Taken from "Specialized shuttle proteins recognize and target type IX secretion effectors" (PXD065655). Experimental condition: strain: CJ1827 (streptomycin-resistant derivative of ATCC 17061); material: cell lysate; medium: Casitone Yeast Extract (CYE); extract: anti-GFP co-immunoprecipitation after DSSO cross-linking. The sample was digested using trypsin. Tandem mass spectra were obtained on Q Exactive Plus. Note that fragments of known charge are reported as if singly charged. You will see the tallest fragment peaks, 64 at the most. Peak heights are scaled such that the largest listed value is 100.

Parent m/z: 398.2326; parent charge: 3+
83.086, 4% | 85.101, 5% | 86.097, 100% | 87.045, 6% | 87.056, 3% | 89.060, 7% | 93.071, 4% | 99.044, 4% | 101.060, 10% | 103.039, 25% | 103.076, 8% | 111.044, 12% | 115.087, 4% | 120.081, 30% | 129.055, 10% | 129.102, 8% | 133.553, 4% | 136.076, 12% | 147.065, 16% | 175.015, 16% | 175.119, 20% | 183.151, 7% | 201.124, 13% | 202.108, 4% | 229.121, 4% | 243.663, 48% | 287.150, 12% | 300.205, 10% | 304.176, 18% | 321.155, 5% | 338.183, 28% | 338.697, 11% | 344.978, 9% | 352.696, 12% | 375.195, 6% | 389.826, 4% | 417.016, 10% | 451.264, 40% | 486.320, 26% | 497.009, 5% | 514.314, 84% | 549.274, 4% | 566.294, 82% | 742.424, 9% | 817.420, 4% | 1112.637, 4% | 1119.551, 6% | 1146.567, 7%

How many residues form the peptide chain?
It has 9 residues.

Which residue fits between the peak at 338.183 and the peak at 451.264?
The distance between the peaks is 113.081, which fits the residue mass of leucine or isoleucine (L/I), 113.084.

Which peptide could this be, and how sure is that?
1. FRPLIDLYR | 0.99

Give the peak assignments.
imm(L/I) 86.10 | imm(F) 120.08 | imm(Y) 136.08 | y1 175.12 | internal-ID-CO 201.12 | internal-ID 229.12 | b2-NH3 287.15 | b2 304.18 | y2-NH3 321.16 | y2 338.18 | y3 451.26 | a4 486.32 | b4 514.31 | y4 566.29 | b6 742.42

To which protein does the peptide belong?
Probable oxidoreductase, LLM family (SAMN05444388_104266, A0A1M6UST1), residues 206 to 214.

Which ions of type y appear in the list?
y1, y2, y3 and y4.

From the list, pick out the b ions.
b2, b4 and b6.